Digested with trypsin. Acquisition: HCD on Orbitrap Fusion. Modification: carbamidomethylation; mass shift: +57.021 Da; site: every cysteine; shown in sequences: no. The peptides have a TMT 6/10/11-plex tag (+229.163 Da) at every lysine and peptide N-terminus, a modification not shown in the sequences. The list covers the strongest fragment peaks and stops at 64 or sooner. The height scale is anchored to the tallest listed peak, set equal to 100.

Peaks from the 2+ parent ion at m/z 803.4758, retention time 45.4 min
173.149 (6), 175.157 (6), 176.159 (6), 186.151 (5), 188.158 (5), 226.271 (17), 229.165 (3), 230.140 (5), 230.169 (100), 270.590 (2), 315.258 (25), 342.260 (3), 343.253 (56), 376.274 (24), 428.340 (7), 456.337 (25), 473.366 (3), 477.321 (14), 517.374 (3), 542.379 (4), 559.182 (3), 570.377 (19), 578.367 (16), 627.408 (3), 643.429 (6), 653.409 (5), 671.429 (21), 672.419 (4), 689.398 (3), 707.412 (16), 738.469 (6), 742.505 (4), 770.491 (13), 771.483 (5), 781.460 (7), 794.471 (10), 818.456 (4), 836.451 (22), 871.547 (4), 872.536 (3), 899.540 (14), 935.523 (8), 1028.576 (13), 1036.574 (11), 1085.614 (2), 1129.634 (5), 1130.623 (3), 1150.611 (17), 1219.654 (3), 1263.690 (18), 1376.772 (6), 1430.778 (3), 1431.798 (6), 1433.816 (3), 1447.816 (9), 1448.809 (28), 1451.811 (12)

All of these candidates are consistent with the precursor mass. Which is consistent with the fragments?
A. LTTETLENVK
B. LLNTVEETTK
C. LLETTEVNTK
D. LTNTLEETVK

Final answer: B, LLNTVEETTK.

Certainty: 99%
Peaks accounted for: tag ion (230.169) | a(1) (315.258) | b(1) (343.253) | y(1) (376.274) | a(2) (428.340) | b(2) (456.337) | y(2) (477.321) | a(3) (542.379) | b(3) (570.377) | y(3) (578.367) | a(4) (643.429) | b(4)-18 (653.409) | b(4) (671.429) | y(4)-18 (689.398) | y(4) (707.412) | b(5) (770.491) | precursor-18(2+) (794.471) | y(5) (836.451) | a(6) (871.547) | b(6) (899.540) | y(6) (935.523) | b(7) (1028.576) | y(7) (1036.574) | b(8) (1129.634) | y(8) (1150.611) | y(9) (1263.690)